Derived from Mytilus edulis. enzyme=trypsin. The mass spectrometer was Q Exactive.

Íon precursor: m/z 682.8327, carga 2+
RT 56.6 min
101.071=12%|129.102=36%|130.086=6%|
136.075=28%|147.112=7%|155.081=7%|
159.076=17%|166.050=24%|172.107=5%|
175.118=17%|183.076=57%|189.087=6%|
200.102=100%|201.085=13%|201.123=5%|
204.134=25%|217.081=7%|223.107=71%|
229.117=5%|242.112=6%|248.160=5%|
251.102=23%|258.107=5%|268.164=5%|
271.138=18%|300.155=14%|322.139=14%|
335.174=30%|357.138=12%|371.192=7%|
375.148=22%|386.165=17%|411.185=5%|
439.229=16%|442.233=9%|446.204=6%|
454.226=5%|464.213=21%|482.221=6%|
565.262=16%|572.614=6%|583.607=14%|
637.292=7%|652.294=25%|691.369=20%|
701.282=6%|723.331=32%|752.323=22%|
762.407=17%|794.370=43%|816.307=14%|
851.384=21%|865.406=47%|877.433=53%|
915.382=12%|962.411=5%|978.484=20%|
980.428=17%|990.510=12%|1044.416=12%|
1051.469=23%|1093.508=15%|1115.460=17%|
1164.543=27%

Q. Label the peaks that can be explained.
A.
| m/z | ion |
|---|---|
| 175.118 | y(1)+ +R |
| 691.369 | y(6)+ |
| 762.407 | y(7)+ +A |
| 877.433 | y(8)+ +D |
| 990.510 | y(9)+ +I |
| 159.076 | b(2)+ +TG |
| 375.148 | b(4)+ +TD |
| 242.112 | b(3)-H2O+ |
| 357.138 | b(4)-H2O+ |
| 101.071 | imm. Q |

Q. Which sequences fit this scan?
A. {"TGTDIDASTISQR": 0.95}
Likely interfering peptide: AQADLAAASTEMGK [z=2] - y(1)+ 147.112, b(2)+ 200.102, y(2)+ 204.134, b(3)+ 271.138, y(3)+ 335.174, b(4)+ 386.165, y(4)+ 464.213, y(5)+ 565.262, y(6)+ 652.294, y(7)+ 723.331, y(8)+ 794.370, y(9)+ 865.406, y(10)+ 978.484, y(11)+ 1093.508, y(12)+ 1164.543